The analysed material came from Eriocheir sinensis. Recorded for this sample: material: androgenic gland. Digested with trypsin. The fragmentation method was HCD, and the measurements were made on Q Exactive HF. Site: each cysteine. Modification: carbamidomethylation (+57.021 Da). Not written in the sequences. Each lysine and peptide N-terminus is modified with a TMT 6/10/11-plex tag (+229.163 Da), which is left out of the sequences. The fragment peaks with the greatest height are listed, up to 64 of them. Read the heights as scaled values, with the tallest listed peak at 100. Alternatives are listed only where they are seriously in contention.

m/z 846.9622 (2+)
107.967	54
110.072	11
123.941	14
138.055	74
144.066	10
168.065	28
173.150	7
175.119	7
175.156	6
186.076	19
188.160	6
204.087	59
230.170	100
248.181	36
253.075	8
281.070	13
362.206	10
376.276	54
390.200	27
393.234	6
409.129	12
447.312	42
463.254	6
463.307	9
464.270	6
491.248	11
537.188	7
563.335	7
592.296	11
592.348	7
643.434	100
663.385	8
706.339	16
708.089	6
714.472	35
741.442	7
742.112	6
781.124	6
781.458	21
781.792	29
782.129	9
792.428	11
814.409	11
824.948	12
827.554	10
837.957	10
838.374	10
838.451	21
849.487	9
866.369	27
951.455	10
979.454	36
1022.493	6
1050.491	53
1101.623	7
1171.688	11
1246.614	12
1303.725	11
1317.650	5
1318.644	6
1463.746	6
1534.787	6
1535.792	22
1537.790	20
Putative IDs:
* CTTNCLAPVAK	confident, 99%
Calculated mass: 1691.9104 Da
Precursor mass error: -0.4 ppm
Intensity explained: 51%
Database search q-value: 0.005
Precursor neutral mass: 1691.910 Da
Peptide ends: one end was not made by the enzyme
Residues the ladder does not order: P8-V9
Fragment ions:
230.17 cleaved tag
362.21 a1
376.28 y1
390.20 b1
447.31 y2
463.25 a2
491.25 b2
592.30 b3
643.43 y4
706.34 b4
714.47 y5
827.55 y6
837.96 precursor-18(2+)
838.37 a5
838.45 precursor-17(2+)
866.37 b5
951.46 a6
979.45 b6
1022.49 a7
1050.49 b7
1101.62 y8
1246.61 b9
1303.73 y10
1317.65 b10
1318.64 b10 13C